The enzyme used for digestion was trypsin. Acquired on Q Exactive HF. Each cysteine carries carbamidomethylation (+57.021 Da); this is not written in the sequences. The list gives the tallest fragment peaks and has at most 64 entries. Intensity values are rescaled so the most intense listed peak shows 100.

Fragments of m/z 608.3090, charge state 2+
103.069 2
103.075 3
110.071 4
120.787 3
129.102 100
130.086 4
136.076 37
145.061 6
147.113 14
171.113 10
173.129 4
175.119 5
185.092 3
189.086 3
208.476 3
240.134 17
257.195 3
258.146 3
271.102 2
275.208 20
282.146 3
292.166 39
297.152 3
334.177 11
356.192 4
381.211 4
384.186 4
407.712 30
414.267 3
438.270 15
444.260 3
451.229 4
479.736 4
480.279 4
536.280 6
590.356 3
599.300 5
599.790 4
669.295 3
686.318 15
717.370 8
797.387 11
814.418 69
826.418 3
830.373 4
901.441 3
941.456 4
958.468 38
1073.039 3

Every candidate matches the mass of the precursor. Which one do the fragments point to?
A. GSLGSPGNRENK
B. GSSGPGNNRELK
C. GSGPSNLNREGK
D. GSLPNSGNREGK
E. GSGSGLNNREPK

A, which is GSLGSPGNRENK.

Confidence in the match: 99%
Annotation: 129.102 y1-H2O, 130.086 y1-NH3, 145.061 b2, 147.113 y1, 171.113 internal LG, 185.092 internal SP, 240.134 b3-H2O, 258.146 b3, 297.152 b4-H2O, 384.186 b5-H2O, 407.712 y7++, 451.229 y8++, 479.736 y9++, 536.280 y10++, 599.300 p-H2O++, 599.790 p-NH3++, 717.370 y6, 797.387 y7-NH3, 814.418 y7, 826.418 b9, 901.441 y8, 958.468 y9